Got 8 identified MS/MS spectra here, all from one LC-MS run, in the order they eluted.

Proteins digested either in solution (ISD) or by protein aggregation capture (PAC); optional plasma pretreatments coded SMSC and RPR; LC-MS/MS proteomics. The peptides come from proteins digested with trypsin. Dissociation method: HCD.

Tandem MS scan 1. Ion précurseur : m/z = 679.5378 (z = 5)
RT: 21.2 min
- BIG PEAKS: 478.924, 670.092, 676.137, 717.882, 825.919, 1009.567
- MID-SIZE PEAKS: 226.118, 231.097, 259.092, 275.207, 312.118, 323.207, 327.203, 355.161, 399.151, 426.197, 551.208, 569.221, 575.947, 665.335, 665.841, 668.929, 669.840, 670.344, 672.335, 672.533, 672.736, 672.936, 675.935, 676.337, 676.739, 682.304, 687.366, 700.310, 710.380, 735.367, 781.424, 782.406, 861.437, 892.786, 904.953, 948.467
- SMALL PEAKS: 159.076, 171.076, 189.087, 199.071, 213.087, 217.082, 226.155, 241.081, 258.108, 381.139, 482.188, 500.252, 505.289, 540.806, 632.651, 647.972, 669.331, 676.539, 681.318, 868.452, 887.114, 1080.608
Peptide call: EEASTSLPTKPTQGASSASEPQEAPPKPAEDKK - probable, 90%
Modifications: none; Formula: C143H233N39O56; Theoretical neutral mass: 3392.6583 Da; Precursor error: -1.7 ppm; Bond coverage: 12 of 32; Observed mass: 3392.653 Da
Interpreted peaks:
159.076	int(AS)
171.076	int(ST-18)
189.087	int(ST)
199.071	int(SE-18)
217.082	int(SE)
226.118	int(PQ)
226.155	int(KP)
231.097	a2
241.081	b2-18
258.108	int(QE)
259.092	b2
275.207	y2
312.118	b3-18
323.207	int(PPK)
327.203	int(PTK)
355.161	int(EPQ)
399.151	b4-18
426.197	int(PQEA)
478.924	y13(3+)
505.289	y9(2+)
540.806	y10(2+)
632.651	y18(3+)
670.344	y6-17
675.935	p-18(5+)
676.137	p-17(5+)
676.337	p-17(5+)+i
676.539	p-17(5+)+2i
676.739	p-17(5+)+3i
687.366	y6
700.310	b7-18
717.882	y13(2+)
782.406	y14(2+)
825.919	y15(2+)
861.437	y16(2+)
892.786	y26(3+)
904.953	y17(2+)
948.467	y18(2+)
1009.567	y9
1080.608	y10

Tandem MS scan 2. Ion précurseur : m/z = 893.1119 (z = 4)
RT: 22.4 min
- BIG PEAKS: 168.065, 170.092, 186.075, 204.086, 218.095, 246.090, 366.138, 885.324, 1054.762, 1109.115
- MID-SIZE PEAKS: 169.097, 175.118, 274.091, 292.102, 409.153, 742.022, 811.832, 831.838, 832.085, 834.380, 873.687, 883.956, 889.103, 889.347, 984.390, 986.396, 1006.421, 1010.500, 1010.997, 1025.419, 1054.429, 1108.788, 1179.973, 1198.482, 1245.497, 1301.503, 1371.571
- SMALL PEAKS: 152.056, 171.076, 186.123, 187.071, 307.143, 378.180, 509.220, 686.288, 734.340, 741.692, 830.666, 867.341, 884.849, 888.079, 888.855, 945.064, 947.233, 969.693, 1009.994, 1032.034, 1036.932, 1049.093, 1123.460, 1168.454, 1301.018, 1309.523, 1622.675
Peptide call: NMYSGGENVQMNGDTPHDGGHGGGGHGDC[+57.0215]EELQR - probable, 90%
Modifications: carbamidomethylation on C29; Formula: C140H209N49O56S3; Theoretical neutral mass: 3568.4175 Da; Precursor error: +0.3 ppm; Bond coverage: 13 of 33; Observed mass: 3568.418 Da
Interpreted peaks:
175.118	y1
218.095	a2
246.090	b2
409.153	b3
686.288	y13(2+)
811.832	y16(2+)
830.666	y24(3+)
831.838	y32(4+)
832.085	y32(4+)+i
834.380	y6
888.855	p-17(4+)
889.103	p-17(4+)+i
889.347	p-17(4+)+2i
986.396	y19(2+)
1006.421	y8
1025.419	y30(3+)
1036.932	y20(2+)
1054.429	y31(3+)
1054.762	y31(3+)+i
1108.788	y32(3+)
1109.115	y32(3+)+i
1179.973	y23(2+)
1245.497	y24(2+)
1301.018	y25-17(2+)
1309.523	y25(2+)
1371.571	y13
1622.675	y16

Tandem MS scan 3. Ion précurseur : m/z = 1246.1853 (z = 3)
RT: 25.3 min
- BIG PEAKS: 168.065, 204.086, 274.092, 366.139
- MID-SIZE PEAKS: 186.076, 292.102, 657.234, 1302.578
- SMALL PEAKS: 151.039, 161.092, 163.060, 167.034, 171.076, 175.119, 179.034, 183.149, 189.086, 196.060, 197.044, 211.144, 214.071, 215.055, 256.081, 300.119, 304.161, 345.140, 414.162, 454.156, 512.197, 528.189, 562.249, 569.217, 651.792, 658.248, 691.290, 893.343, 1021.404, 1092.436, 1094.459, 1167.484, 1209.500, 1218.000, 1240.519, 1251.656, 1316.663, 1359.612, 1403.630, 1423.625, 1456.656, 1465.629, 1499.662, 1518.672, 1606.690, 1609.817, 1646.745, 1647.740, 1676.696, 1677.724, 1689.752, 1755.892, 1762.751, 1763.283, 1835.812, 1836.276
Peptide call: TSSSSSSDSSTNLHSPNPSDDGADTPLAQSDEEEER - probable, 90%
Modifications: none; Formula: C145H226N44O72; Theoretical neutral mass: 3735.5376 Da; Precursor error: -0.9 ppm; Bond coverage: 15 of 35; Observed mass: 3735.534 Da
Interpreted peaks:
161.092	a2
171.076	b2-18
175.119	y1
189.086	b2
304.161	y2
345.140	b4-18
562.249	y4
651.792	y11(2+)
691.290	y5
893.343	y7
1021.404	y8
1092.436	y9
1167.484	b24(2+)
1209.500	b25-17(2+)
1218.000	b25(2+)
1240.519	p-17(3+)
1302.578	y11
1403.630	y12
1465.629	b15
1499.662	y28(2+)
1518.672	y13
1646.745	y15
1647.740	y15+i
1676.696	b17

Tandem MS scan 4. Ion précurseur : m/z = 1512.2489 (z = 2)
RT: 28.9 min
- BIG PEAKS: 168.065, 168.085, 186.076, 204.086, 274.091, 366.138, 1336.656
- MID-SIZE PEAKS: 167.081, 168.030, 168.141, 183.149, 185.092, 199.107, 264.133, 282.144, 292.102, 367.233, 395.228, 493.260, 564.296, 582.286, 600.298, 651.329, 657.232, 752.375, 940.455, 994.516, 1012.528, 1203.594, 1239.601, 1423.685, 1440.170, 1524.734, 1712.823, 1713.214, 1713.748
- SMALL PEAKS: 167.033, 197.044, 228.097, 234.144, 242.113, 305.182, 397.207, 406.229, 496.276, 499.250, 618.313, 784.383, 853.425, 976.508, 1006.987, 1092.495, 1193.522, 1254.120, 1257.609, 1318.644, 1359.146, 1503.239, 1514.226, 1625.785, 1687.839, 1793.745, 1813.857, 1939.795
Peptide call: TSGLGTTPSPIPTTSTTSPPTTSTTSASTASK - secure, 99%
Modifications: none; Formula: C125H211N33O53; Theoretical neutral mass: 3022.4830 Da; Precursor error: +0.1 ppm; Bond coverage: 19 of 31; Observed mass: 3022.483 Da
Interpreted peaks:
228.097	b3-18
234.144	y2
264.133	int(PSP-18)
282.144	int(PSP)
305.182	y3
395.228	int(PSPI)
397.207	int(PPTT)
406.229	y4
493.260	y5
499.250	b6-18
564.296	y6
600.298	b7-18
618.313	b7
651.329	y7
752.375	y8
784.383	b9-18
853.425	y9
940.455	y10
994.516	b11-18
1012.528	b11
1203.594	y25(2+)
1239.601	y13
1254.120	y26(2+)
1318.644	y14-18
1336.656	y14
1423.685	y15
1503.239	p-18(2+)
1524.734	y16
1625.785	y17
1687.839	b18
1712.823	y18
1813.857	y19

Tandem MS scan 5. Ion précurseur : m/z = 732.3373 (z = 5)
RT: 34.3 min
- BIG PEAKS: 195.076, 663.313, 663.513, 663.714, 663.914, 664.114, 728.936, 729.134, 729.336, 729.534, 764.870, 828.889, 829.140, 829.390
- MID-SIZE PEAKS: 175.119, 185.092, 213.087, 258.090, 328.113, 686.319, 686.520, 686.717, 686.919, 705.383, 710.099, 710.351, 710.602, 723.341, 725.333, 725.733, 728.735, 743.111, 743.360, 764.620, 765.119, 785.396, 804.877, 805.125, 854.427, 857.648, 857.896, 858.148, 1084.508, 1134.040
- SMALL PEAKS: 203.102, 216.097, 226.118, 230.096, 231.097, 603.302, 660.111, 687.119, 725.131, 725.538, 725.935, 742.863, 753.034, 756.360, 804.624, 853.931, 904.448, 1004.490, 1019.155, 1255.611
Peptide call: ETDPC[+57.0215]SMSQLNKVC[+57.0215]AETHC[+57.0215]SMLLRTGTVFER - probable, 90%
Modifications: carbamidomethylation on C5, carbamidomethylation on C14 and carbamidomethylation on C19; Formula: C149H245N45O52S5; Theoretical neutral mass: 3656.6514 Da; Precursor error: -0.3 ppm; Bond coverage: 12 of 30; Observed mass: 3656.650 Da
Interpreted peaks:
175.119	y1
203.102	a2
213.087	b2-18
226.118	y3(2+)
231.097	b2
328.113	b3-18
603.302	y15(3+)
663.313	y28(5+)
663.513	y28(5+)+i
663.714	y28(5+)+2i
663.914	y28(5+)+3i
686.319	y29(5+)
686.520	y29(5+)+i
686.717	y29(5+)+2i
686.919	y29(5+)+3i
705.383	y12(2+)
723.341	y18(3+)
728.735	p-18(5+)
728.936	p-17(5+)
729.134	p-17(5+)+i
729.336	p-17(5+)+2i
729.534	p-17(5+)+3i
756.360	y19(3+)
785.396	y13(2+)
853.931	y14(2+)
854.427	y14(2+)+i
904.448	y15(2+)
1004.490	y17(2+)
1019.155	y26(3+)
1084.508	y18(2+)
1134.040	y19(2+)

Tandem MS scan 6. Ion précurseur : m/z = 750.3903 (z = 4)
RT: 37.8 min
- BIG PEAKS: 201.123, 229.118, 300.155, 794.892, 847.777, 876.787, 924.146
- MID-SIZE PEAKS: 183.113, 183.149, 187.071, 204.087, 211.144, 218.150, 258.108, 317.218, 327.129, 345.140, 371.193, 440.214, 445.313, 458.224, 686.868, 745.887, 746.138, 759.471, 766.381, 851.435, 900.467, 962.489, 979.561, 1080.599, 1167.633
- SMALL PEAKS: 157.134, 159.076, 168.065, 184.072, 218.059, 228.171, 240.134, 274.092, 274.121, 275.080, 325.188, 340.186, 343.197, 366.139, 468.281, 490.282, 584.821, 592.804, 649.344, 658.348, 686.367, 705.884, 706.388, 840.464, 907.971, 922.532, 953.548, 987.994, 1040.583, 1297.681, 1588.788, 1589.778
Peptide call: IDAASPLEKVC[+57.0215]LIGC[+57.0215]GFSTGYGSAVKVAK - secure, 99%
Modifications: carbamidomethylation on C11 and carbamidomethylation on C15; Formula: C132H216N34O41S2; Theoretical neutral mass: 2997.5304 Da; Precursor error: +0.6 ppm; Bond coverage: 19 of 28; Observed mass: 2997.532 Da
Interpreted peaks:
159.076	int(AS)
183.149	int(PL-28)
187.071	int(DA)
201.123	a2
211.144	int(PL)
218.059	int(GC[+57.0215])
218.150	y2
228.171	int(KV)
229.118	b2
258.108	int(DAA)
274.121	int(C[+57.0215]L)
275.080	int(GC[+57.0215]G)
300.155	b3
317.218	y3
340.186	int(PLE)
343.197	a4
345.140	int(DAAS)
371.193	b4
440.214	b5-18
445.313	y4
458.224	b5
468.281	int(PLEK)
490.282	y10(2+)
592.804	b11(2+)
649.344	b12(2+)
686.367	y14(2+)
686.868	y14(2+)+i
705.884	b13(2+)
706.388	b13(2+)+i
745.887	p-18(4+)
746.138	p-17(4+)
759.471	y8
766.381	y15(2+)
794.892	y16(2+)
847.777	y24(3+)
851.435	y17(2+)
876.787	y25(3+)
900.467	y26(3+)
907.971	y18(2+)
922.532	y9
924.146	y27(3+)
962.489	y28(3+)
979.561	y10
987.994	y19(2+)
1080.599	y11
1167.633	y12
1297.681	b12
1588.788	y16
1589.778	y16+i

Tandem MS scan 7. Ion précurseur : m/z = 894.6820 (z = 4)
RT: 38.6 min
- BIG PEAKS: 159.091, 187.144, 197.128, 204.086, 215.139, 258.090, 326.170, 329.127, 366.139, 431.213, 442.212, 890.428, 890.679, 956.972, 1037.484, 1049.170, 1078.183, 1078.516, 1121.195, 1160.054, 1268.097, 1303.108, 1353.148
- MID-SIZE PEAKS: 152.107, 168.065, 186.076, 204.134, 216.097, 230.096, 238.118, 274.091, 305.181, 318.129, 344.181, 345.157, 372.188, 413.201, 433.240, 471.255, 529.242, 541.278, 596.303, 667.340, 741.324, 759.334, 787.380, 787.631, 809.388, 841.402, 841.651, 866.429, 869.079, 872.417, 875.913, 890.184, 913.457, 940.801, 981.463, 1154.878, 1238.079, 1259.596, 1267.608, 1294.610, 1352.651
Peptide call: LTESPC[+57.0215]ALVASQYGWSGNMERIMKAQAYQTGK - secure, 99%
Modifications: carbamidomethylation on C6; Formula: C154H243N43O49S3; Theoretical neutral mass: 3574.7007 Da; Precursor error: -0.5 ppm; Bond coverage: 18 of 31; Observed mass: 3574.699 Da
Interpreted peaks:
159.091	W immonium
187.144	a2
197.128	b2-18
204.134	y2
215.139	b2
216.097	int(SQ)
230.096	int(PC[+57.0215]-28)
258.090	int(PC[+57.0215])
305.181	y3
318.129	int(TES)
326.170	b3-18
329.127	int(PC[+57.0215]A)
344.181	b3
345.157	int(C[+57.0215]AL)
413.201	b4-18
431.213	b4
433.240	y4
442.212	int(PC[+57.0215]AL)
541.278	int(PC[+57.0215]ALV)
596.303	y5
667.340	y6
741.324	b7-18
759.334	b7
866.429	y8
869.079	y23(3+)
872.417	b8
890.184	p-18(4+)
890.428	p-17(4+)
890.679	p-17(4+)+i
913.457	y16(2+)
956.972	y17(2+)
1049.170	y28(3+)
1078.183	y29(3+)
1078.516	y19(2+)
1121.195	y30(3+)
1154.878	y31(3+)
1160.054	y20(2+)
1267.608	y22(2+)
1294.610	y23-17(2+)
1303.108	y23(2+)
1352.651	y24(2+)
1353.148	y24(2+)+i

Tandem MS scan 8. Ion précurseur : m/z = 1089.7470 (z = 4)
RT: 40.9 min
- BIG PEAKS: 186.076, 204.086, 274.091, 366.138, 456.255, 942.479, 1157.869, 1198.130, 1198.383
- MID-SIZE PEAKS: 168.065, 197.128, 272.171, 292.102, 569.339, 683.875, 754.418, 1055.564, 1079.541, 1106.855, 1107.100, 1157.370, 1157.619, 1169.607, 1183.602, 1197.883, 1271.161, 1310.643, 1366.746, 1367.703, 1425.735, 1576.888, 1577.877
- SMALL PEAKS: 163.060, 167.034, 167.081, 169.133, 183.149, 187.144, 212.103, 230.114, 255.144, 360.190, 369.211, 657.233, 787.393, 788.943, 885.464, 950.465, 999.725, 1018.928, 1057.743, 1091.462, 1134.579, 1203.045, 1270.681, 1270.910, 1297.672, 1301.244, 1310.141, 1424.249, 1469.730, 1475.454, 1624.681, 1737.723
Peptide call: TLTQNTQYNDAEDEGGPNSYPVYLMEQQNLGMGQIPSPR - probable, 90%
Modifications: none; Formula: C185H283N51O67S2; Theoretical neutral mass: 4354.9747 Da; Precursor error: -3.6 ppm; Bond coverage: 14 of 38; Observed mass: 4354.959 Da
Interpreted peaks:
187.144	a2
197.128	b2-18
212.103	int(GGP)
255.144	y2-17
272.171	y2
360.190	int(YPV)
456.255	y4
569.339	y5
754.418	y7
787.393	b7
885.464	y8
942.479	y9
950.465	b8
1055.564	y10
1079.541	y19(2+)
1169.607	y11
1297.672	y12
1310.141	y23(2+)
1310.643	y23(2+)+i
1425.735	y13
1737.723	b16